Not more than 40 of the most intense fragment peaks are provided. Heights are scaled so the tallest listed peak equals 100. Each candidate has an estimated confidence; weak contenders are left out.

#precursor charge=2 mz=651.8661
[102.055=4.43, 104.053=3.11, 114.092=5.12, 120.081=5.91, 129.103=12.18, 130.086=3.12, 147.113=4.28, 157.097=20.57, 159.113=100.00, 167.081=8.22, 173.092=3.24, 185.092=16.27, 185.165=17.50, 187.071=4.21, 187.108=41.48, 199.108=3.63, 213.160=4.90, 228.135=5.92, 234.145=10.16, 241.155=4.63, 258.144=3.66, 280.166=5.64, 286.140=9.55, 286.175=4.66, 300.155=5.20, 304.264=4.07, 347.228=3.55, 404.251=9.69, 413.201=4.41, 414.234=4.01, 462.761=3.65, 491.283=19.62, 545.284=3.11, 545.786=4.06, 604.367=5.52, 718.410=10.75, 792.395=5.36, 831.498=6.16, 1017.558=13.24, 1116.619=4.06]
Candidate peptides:
1. SVVGELNISGLSK, almost certain, 99%
PTMs: none
Chemical formula: C56H99N15O20
Calculated mass: 1301.7191 Da
Mass error: -1.1 ppm
Bond coverage: 10 of 12
Ions assigned: {"147.11": "y(1)", "234.15": "y(2)", "347.23": "y(3)", "404.25": "y(4)", "491.28": "y(5)", "604.37": "y(6)", "718.41": "y(7)", "831.50": "y(8)", "1017.56": "y(10)", "1116.62": "y(11)", "187.11": "b(2)", "286.18": "b(3)", "129.10": "y(1)-H2O", "130.09": "y(1)-NH3", "159.11": "a(2)", "157.10": "internal VG", "187.07": "internal GE", "228.14": "internal LN", "258.14": "internal ISG", "286.14": "internal VGE", "300.16": "internal GEL", "102.06": "immonium E"}

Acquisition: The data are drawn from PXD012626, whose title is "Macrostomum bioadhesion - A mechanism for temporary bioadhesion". Organism(s): Macrostomum lignano. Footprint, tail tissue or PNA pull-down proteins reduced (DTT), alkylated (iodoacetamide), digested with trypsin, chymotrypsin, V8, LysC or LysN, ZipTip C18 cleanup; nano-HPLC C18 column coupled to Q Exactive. Sample details: strain: DV1. Protease used: trypsin. Peptides were fragmented with HCD and the spectra were recorded on Q Exactive.